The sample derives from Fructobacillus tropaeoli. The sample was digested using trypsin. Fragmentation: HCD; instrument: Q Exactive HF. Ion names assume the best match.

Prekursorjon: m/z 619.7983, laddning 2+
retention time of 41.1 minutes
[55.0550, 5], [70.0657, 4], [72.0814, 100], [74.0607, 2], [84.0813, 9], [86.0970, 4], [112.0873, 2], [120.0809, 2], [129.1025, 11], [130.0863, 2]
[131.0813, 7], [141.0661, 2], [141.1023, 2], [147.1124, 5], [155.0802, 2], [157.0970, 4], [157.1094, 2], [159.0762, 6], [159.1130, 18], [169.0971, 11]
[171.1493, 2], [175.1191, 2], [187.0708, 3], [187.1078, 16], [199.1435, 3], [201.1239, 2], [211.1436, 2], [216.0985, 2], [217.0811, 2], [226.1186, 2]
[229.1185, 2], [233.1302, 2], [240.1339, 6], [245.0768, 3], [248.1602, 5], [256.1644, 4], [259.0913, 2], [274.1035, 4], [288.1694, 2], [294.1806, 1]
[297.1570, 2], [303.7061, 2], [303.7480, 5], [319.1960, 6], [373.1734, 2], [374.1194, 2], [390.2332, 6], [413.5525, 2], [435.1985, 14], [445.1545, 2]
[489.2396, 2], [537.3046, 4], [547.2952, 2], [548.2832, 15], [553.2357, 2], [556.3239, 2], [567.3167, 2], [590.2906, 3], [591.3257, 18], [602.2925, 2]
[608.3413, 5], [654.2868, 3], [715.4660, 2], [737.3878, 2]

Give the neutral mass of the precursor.
The m/z less the proton mass (1.00728), all multiplied by 2, is 1237.582 Da.

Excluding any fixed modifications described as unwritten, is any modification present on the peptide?
No reportable modification.

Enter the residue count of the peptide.
Length: 12 residues.

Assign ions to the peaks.
72.0814 imm V | 74.0607 imm T | 84.0813 imm K-NH3 | 120.0809 imm F | 129.1025 y1-H2O | 130.0863 y1-NH3 | 131.0813 internal SA-CO | 141.0661 internal SA-H2O | 147.1124 y1 | 159.0762 internal SA | 159.1130 a2 | 169.0971 b2-H2O | 187.0708 internal AD | 187.1078 b2 | 217.0811 internal DE-CO | 240.1339 b3-H2O | 245.0768 internal DE | 248.1602 y2 | 259.0913 internal EE | 274.1035 internal SAD | 319.1960 y3 | 373.1734 b4 | 374.1194 internal DEE | 390.2332 y4 | 445.1545 internal ADEE | 537.3046 y5 | 608.3413 y6 | 737.3878 y7

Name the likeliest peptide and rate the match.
{"VSADEEAFAATK": 0.99}

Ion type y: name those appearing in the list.
y1, y2, y3, y4, y5, y6 and y7.

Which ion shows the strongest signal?
m/z: 72.0814 | Ion: imm V | Description: the immonium ion of valine

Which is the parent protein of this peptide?
Fatty acid repression mutant protein (Predicted oxidoreductase) (FMR2) (FTRO_0070280, A0A3F3H4A5), residues 72 to 83.

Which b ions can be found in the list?
b2 and b4.